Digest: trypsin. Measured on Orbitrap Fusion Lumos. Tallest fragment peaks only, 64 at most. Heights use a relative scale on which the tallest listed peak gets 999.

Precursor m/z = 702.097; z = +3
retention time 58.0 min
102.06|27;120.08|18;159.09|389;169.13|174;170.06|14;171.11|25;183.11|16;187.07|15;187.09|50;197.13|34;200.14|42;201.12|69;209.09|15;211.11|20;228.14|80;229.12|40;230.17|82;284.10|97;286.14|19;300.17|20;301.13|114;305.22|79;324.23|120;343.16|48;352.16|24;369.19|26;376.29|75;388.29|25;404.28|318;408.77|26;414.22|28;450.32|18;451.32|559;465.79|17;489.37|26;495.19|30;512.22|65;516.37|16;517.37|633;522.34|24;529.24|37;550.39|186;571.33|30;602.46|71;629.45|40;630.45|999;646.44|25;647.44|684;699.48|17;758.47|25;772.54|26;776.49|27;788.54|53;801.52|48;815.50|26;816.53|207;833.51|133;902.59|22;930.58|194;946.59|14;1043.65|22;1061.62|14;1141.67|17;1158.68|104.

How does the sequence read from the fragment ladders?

In neutral form, the 3+ precursor at m/z 702.097 has a mass of 2103.269 Da.

y series, C-terminal residue first, counted from water plus a proton (19.018):
y1 451.32: +432.30 = K(+304.21)
y2 550.39: +99.07 = V
y3 647.44: +97.05 = P
y4 776.49: +129.05 = E
y5 833.51: +57.02 = G
y6 946.59: +113.08 = L/I
y7 1061.62: +115.03 = D
From the final y ion to the full peptide (MH+): 1042.66 = a stretch of undetermined residues

Starting from a proton (1.007), the b series reads from the N-terminus:
b1 404.28: +403.27 = V with the terminal +304.21
b2 517.37: +113.09 = L/I
b3 630.45: +113.08 = L/I
b4 816.53: +186.08 = W
b5 930.58: +114.05 = N
b6 1043.65: +113.07 = L/I
b7 1158.68: +115.03 = D

Calculated mass 2103.259 Da; matched peptide [TMTpro]-VLIWNLDIGEPVK[TMTpro]. The mass differences alone cannot distinguish L from I.

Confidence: very strong
Fragment matches: Imm-E = 102.06; Imm-W = 159.09; PV-CO internal = 169.13; IG internal = 171.11; GE internal = 187.07; PV internal = 197.13; NL-CO internal = 200.14; LD-CO internal = 201.12; NL internal = 228.14; LD internal = 229.12; DIG internal = 286.14; WN internal = 301.13; intact tag = 305.22; y3^2 = 324.23; NLD internal = 343.16; a1 = 376.29; b1 = 404.28; IWN internal = 414.22; y1 = 451.32; a2 = 489.37; b2 = 517.37; WNLD internal = 529.24; y2 = 550.39; a3 = 602.46; b3 = 630.45; y3 = 647.44; y4-H2O = 758.47; y4 = 776.49; a4 = 788.54; y5-H2O = 815.50; b4 = 816.53; y5 = 833.51; a5 = 902.59; b5 = 930.58; y6 = 946.59; b6 = 1043.65; y7 = 1061.62; b7-NH3 = 1141.67; b7 = 1158.68